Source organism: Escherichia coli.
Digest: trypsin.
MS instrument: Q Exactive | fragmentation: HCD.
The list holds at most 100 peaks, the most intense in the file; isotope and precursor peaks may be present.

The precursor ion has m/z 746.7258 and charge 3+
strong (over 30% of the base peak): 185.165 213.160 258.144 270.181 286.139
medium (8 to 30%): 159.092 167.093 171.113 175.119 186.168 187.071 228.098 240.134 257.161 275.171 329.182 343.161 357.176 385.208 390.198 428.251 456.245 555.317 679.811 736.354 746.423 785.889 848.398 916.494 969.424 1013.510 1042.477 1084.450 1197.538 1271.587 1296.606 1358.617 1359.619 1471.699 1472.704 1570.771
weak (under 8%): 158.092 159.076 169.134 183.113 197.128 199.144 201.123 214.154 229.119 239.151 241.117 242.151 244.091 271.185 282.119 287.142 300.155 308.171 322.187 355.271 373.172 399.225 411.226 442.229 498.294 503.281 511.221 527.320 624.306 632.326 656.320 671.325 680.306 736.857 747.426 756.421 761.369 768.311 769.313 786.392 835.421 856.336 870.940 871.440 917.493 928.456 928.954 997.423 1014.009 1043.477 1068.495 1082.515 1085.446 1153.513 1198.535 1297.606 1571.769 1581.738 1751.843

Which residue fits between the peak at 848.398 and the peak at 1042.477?
Delta = 194.079; match: histidine (H) with carbamidomethylation (residue mass 194.080).

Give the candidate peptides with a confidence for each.
IVGIDAVVLSTQH[Carbamidomethyl]SEEIDQK
Reliability: 0.90

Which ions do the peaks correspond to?
185.165	a(2)
286.139	int. GID
270.181	b(3)
213.160	b(2)
258.144	y(2)-NH3
357.176	int. IDQ
1358.617	y(11)
275.171	y(2)
1471.699	y(12)
385.208	int. VGID
257.161	y(2)-H2O
1042.477	y(8)
848.398	y(7)
785.889	y(13)++
187.071	int. DA
390.198	y(3)
171.113	int. GI
1472.704	y(12) iso1
1359.619	y(11) iso1
1570.771	y(13)
736.354	y(12)++
1013.510	y(18)++
1271.587	y(10)
679.811	y(11)++
186.168	a(2) iso1
1571.769	y(13) iso1
786.392	y(13)++ iso1
736.857	y(12)++ iso1
928.456	y(16)++
1014.009	y(18)++ iso1
928.954	y(16)++ iso1
503.281	y(4)
300.155	int. IDA
159.076	int. DA-CO
229.119	int. ID
632.326	y(5)
201.123	int. LS
399.225	int. IDAV
287.142	int. GID iso1
1043.477	y(8) iso1
761.369	y(6)
271.185	b(3) iso1
244.091	int. DQ
1153.513	y(9)-NH3
835.421	y(14)++
498.294	b(5)
871.440	y(15)++ iso1
199.144	int. VV
870.940	y(15)++
183.113	int. LS-H2O
373.172	y(3)-NH3
282.119	int. H[Carbamidomethyl]S
511.221	int. STQH[Carbamidomethyl]

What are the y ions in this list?
y2, y3, y4, y5, y6, y7, y8, y10, y11, y12, y13, y14, y15, y16 and y18.

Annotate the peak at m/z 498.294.
m/z 498.294, ion b(5), the first 5 residues (IVGID), charge 1+.

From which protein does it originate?
S-adenosylmethionine synthase (metK, P0A819), residues 178 to 197.